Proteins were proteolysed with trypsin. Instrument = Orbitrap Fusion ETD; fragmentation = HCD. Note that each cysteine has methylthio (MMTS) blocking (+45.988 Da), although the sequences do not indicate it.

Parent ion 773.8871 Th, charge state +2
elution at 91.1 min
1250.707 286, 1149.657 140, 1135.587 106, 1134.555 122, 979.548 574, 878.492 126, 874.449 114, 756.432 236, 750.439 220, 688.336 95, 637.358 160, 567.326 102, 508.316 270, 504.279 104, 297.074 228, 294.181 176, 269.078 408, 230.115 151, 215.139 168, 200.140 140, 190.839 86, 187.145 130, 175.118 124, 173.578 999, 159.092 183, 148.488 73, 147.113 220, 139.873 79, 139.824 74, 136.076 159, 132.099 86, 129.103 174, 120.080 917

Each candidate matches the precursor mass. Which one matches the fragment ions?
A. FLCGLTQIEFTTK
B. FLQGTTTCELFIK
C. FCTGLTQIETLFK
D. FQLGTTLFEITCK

The peptide is FCTGLTQIETLFK (C). Series b and y, matched ions: 1 for A, 1 for B, 10 for C and 1 for D.

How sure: confident
Annotation: {"y1": 147.113, "y2": 294.181, "y4": 508.316, "y5": 637.358, "y6": 750.439, "y7": 878.492, "y8": 979.548, "y10": 1149.657, "y11": 1250.707, "b2": 297.074, "y1-H2O": 129.103, "a2": 269.078, "int. LT-CO": 187.145, "int. LT": 215.139, "int. TQ": 230.115, "imm. F": 120.080}